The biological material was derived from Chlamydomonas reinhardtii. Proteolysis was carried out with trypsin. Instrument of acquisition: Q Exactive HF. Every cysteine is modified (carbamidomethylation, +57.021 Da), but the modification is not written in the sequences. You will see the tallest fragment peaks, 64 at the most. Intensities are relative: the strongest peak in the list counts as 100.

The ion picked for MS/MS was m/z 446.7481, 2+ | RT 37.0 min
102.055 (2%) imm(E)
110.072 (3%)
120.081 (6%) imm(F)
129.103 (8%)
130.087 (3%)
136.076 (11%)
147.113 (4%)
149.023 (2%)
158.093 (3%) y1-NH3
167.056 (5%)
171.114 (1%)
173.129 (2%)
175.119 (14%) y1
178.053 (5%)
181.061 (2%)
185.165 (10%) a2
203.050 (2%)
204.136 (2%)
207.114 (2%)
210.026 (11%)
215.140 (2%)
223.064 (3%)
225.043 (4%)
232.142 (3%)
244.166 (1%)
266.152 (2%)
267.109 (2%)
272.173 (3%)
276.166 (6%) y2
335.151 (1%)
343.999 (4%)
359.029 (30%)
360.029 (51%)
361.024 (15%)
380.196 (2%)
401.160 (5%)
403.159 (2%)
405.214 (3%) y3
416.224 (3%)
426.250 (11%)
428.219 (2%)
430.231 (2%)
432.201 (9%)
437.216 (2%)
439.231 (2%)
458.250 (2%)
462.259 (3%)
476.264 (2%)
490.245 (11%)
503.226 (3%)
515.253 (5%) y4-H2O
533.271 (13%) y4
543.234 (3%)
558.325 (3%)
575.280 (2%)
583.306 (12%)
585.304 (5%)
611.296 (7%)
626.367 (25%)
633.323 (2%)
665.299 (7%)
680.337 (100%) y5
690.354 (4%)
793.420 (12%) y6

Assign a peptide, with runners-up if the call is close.
VIFQETR 99%